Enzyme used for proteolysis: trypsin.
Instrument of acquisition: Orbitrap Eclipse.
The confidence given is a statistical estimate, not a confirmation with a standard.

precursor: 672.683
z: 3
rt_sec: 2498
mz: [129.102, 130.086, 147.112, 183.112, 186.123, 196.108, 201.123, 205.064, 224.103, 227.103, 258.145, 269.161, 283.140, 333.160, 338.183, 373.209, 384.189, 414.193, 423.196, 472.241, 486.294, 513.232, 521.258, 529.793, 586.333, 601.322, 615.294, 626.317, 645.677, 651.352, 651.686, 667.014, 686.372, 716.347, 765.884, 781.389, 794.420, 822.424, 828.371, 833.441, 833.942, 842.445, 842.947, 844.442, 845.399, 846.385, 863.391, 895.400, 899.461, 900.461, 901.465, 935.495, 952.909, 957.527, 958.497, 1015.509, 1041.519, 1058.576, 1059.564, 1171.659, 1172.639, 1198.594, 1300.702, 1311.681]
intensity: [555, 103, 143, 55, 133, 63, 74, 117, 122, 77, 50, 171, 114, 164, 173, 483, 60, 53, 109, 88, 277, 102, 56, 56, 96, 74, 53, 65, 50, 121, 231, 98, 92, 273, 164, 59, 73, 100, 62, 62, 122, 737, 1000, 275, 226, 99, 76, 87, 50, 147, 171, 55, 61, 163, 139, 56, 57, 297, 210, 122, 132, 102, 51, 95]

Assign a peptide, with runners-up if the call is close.
M(ox)GKPGQTEITLKDDLPEK [near certain, 99%]

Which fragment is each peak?
147.112: y1, 373.209: y3, 486.294: y4, 601.322: y5, 844.442: y7, 957.527: y8, 1058.576: y9, 529.793: y9 2+, 1171.659: y10, 586.333: y10 2+, 842.445: y15 2+, 205.064: b2, 333.160: b3, 615.294: b6, 716.347: b7, 423.196: b8 2+, 1300.702: b12, 765.884: b14 2+, 822.424: b15 2+, 129.102: y1-H2O, 130.086: y1-NH3, 258.145: y2-H2O, 833.441: y15-H2O 2+, 269.161: b3-CH4SO, 781.389: b8-CH4SO, 414.193: b8-H2O 2+, 521.258: b10-H2O 2+, 651.352: prec-CH4SO 3+, 667.014: prec-NH3 3+, 186.123: int GK, 227.103: int PE, 283.140: int PGQ, 384.189: int PGQT, 472.241: int QTEI, 513.232: int PGQTE, 626.317: int PGQTEI, 651.686: prec-CH4SO 3+ isotope, 833.942: y15-H2O 2+ isotope, 842.947: y15 2+ isotope

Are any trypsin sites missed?
Yes; the enzyme missed 1, after K12.

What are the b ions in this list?
b2, b3, b6, b7, b8, b12, b14 and b15.

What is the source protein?
Protein TIC110, chloroplastic (KIW84_021671, A0A9D5B4A8, Pisum sativum), residues 681 to 698.